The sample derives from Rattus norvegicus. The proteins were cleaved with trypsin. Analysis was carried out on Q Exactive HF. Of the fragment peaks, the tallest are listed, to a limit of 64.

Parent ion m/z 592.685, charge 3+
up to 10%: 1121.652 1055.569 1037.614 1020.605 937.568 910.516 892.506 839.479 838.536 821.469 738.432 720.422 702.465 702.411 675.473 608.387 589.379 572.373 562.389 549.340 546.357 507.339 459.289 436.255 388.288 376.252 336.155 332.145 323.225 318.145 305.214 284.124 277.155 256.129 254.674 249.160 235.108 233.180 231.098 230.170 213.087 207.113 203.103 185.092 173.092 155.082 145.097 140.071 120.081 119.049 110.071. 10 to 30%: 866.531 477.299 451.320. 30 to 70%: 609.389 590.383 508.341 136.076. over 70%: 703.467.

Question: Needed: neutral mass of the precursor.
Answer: In daltons, 1775.033, from (m/z − 1.00728) × 3.

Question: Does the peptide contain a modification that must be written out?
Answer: Yes. To be listed: a TMTpro tag on the N-terminus and a TMTpro tag on K11.

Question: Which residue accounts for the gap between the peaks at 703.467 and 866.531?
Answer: gap=163.064; residue=tyrosine (Y); residue mass=163.063

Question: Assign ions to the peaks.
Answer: 451.320 y1 +K(+304.21), 508.341 y2 +G, 254.674 y2^2, 609.389 y3 +T, 738.432 y4 +E, 839.479 y5 +T, 910.516 y6 +A, 376.252 b1 +(+304.21)-A, 477.299 b2 +T, 590.383 b3 +I, 703.467 b4 +L, 866.531 b5 +Y, 937.568 b6 +A, 720.422 y4-18, 821.469 y5-18, 892.506 y6-18, 1055.569 y7-18, 459.289 b2-18, 572.373 b3-18, 1020.605 b7-18, 562.389 a3, 675.473 a4, 838.536 a5, 145.097 internal AT-28, 155.082 internal AT-18, 173.092 internal AT, 203.103 internal TE-28, 207.113 internal YA-28, 213.087 internal TE-18, 231.098 internal TE, 235.108 internal YA, 249.160 internal LY-28, 277.155 internal LY, 318.145 internal YAT-18, 332.145 internal TET, 336.155 internal YAT, 136.076 Y immonium, 305.214 intact tag

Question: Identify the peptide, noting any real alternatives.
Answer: (+304.21)-ATILYATETGK(+304.21)
Estimated probability: 99%

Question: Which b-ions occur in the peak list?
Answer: b1, b2, b3, b4, b5 and b6.

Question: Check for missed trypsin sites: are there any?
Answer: No, none.